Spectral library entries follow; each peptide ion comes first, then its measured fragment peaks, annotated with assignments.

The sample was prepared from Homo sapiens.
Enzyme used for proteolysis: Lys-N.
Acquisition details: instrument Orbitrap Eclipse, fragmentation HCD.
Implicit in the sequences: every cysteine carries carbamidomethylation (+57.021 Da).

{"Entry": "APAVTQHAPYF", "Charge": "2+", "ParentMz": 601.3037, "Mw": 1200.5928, "peakList": [[120.081,35,"immonium F"],[129.102,38],[136.076,18,"immonium Y"],[141.102,83,"a2"],[143.117,8],[166.086,27,"y1"],[169.097,100,"b2"],[209.103,14,"int HA"],[212.103,4],[229.030,18],[233.128,47,"int PY-CO"],[240.134,54,"b3"],[240.166,6],[260.197,5],[261.122,39,"int PY"],[268.166,11,"int PAV"],[311.208,22],[317.667,8],[329.147,20,"y2"],[332.156,5],[337.160,8,"int QHA"],[339.196,12],[353.187,30,"b7^2"],[365.157,11],[367.173,14,"int TQH"],[388.707,13,"b8^2"],[401.714,8],[410.212,5],[412.207,7],[426.201,49,"y3"],[437.233,11,"b9^2"],[438.206,40,"int TQHA"],[469.247,15],[483.244,12],[497.246,11],[504.767,6],[509.274,14],[537.276,44],[551.770,5],[565.783,19,"y10^2"],[568.309,6,"b6"],[580.316,9],[590.309,7],[606.319,5],[607.319,5],[608.314,57],[634.312,30],[677.368,14,"a7"],[687.360,6,"b7-H2O"],[698.328,9],[705.366,54,"b7"],[729.404,5],[748.418,5],[758.399,7,"b8-H2O"],[776.399,40,"b8"],[840.437,6],[863.402,22,"y7"],[864.423,8],[868.440,8],[962.472,13,"y8"],[966.481,5],[967.467,9],[1033.509,19,"y9"],[1036.530,6]]}
ID confidence: 99%

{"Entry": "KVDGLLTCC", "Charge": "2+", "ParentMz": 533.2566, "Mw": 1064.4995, "peakList": [[120.081,13],[129.102,100],[132.100,5],[133.043,48,"immonium C(cam)"],[136.076,17],[141.102,8],[162.022,12],[166.087,5],[169.096,7],[179.048,93,"y1"],[179.065,8],[183.148,5],[186.126,5],[197.129,7],[197.165,11],[200.176,7,"a2"],[229.019,22],[229.050,10],[231.122,5],[242.186,7],[258.144,22],[261.971,10],[262.054,5],[262.083,23],[269.997,5],[286.140,11,"int DGL"],[321.068,16,"y2-H2O"],[322.054,15],[339.077,57,"y2"],[343.201,5,"b3"],[347.167,5],[363.730,5],[399.224,10,"int DGLL"],[404.251,5],[440.124,12,"y3"],[442.240,6],[472.808,9],[485.311,12],[513.305,23,"b5"],[519.294,7],[527.300,5],[566.319,8],[577.283,5],[596.347,6],[598.391,13,"a6"],[619.333,8],[626.386,20,"b6"],[686.348,7],[690.369,5],[699.417,8],[700.398,6],[709.422,21,"b7-H2O"],[727.434,16,"b7"],[734.921,9],[807.492,13],[823.445,12],[887.460,7,"b8"],[888.451,6],[919.460,6]]}
ID confidence: 99%